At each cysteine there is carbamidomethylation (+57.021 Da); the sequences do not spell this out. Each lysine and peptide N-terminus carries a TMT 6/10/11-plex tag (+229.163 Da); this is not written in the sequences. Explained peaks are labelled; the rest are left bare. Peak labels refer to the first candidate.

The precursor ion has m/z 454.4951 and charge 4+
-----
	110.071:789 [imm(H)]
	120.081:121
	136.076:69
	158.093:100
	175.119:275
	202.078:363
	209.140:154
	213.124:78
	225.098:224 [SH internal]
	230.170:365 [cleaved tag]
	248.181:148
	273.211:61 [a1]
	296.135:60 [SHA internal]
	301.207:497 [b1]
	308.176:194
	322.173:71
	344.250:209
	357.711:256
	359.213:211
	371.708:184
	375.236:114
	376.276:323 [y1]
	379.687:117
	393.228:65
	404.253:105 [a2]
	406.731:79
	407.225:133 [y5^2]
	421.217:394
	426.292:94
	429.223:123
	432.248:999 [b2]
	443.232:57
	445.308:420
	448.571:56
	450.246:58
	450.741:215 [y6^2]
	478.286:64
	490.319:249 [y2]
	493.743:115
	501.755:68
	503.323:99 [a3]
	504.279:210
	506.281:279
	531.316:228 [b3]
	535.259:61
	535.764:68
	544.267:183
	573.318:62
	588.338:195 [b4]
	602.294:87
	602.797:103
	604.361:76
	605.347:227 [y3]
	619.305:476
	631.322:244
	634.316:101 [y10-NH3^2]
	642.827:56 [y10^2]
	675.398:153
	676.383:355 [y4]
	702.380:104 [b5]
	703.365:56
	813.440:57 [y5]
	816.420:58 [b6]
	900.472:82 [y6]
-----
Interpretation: AMVGNNVSHAN[Deamidated]NK
ID confidence: 0.95
Mods: deamidation on N11
Formula: C70[13C]8H129N21[15N]2O24S
Calculated mass: 1813.9511 Da
Precursor error: +0.1 ppm
Bonds covered: 12 of 12
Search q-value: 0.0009
Source protein: Large ribosomal subunit protein bL28 (rpmB, A0A1Z3W4J5)
Residues: 12-24
Observed mass: 1813.951 Da
Order not fixed by the main ion series: none

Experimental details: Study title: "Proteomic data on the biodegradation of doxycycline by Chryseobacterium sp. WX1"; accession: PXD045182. The sample material stems from Chryseobacterium sp. P567. Recorded for this sample: strain: WX1; material: cells; time: 24 h; medium: doxycycline degradation medium. Proteins were cut into peptides with trypsin. The peptide ions were fragmented by HCD; the mass spectrometer was Orbitrap Exploris 480.